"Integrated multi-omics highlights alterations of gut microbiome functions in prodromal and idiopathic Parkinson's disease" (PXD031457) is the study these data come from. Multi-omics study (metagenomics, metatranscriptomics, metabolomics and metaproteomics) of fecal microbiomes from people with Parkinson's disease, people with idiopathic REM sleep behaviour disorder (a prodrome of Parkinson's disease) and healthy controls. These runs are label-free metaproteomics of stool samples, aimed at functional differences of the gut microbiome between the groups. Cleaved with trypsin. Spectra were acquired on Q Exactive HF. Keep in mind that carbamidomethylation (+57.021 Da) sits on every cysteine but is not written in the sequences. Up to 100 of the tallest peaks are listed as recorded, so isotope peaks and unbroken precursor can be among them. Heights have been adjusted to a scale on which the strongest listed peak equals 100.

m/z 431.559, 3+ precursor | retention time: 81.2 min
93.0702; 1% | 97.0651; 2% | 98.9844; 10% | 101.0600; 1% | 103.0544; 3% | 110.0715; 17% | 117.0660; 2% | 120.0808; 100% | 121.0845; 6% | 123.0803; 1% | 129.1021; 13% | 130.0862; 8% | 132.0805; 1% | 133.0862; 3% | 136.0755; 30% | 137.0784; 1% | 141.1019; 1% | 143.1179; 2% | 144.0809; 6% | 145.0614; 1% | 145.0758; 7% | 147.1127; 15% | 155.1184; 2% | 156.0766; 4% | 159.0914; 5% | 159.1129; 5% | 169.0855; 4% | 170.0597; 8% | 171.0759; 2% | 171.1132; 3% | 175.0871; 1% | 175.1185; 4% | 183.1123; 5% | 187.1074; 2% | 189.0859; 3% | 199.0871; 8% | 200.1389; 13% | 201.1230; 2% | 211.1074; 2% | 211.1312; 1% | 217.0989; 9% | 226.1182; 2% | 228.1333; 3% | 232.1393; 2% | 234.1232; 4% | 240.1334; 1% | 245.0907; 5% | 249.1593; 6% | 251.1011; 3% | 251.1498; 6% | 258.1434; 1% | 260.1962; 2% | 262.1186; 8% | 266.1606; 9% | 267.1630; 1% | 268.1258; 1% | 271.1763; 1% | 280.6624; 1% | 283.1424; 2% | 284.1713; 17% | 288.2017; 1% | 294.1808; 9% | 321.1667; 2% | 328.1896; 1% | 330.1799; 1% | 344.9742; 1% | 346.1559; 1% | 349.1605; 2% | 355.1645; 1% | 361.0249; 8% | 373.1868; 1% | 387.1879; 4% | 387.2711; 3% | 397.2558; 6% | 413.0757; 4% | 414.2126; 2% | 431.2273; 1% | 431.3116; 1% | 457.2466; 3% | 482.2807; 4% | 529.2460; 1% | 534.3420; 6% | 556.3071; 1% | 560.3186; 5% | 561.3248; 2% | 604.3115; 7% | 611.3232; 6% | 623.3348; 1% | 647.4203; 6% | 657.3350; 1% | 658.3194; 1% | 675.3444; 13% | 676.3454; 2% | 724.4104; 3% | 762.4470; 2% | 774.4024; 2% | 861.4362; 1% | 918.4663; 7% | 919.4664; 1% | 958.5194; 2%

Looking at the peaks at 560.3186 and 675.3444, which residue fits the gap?
Gap 115.0258: aspartate (D), residue mass 115.0269.

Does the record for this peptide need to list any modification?
Nope.

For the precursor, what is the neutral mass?
1291.655 Da, i.e. (m/z − 1.00728) × 3.

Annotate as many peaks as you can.
147.1127 y1
284.1713 y2
397.2558 y3
560.3186 y4
280.6624 y4^2+
675.3444 y5
918.4663 y8
262.1186 b2
129.1021 y1-H2O
130.0862 y1-NH3
266.1606 y2-H2O
657.3350 y5-H2O
658.3194 y5-NH3
245.0907 b2-NH3
414.2126 b4-H2O
234.1232 a2
117.0660 internal GS-CO
143.1179 internal LG-CO
145.0614 internal GS
159.1129 internal SV-CO
171.1132 internal LG
187.1074 internal SV
200.1389 internal NL-CO
228.1333 internal NL
240.1334 internal LGS-H2O
251.1498 internal LH
258.1434 internal LGS
529.2460 internal DYLH
110.0715 immonium H
120.0808 immonium F
136.0755 immonium Y
121.0845 immonium F isotope
137.0784 immonium Y isotope
267.1630 y2-H2O isotope
561.3248 y4 isotope
676.3454 y5 isotope
919.4664 y8 isotope

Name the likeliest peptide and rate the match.
FNLGSVDYLHK
Probability: 99%
Likely also present: IYGSFIEHLGR, 3+, precursor 431.23. Ions: y1 175.1185, y2 232.1393, y4 482.2807, y5 611.3232, y6 724.4104, y8 958.5194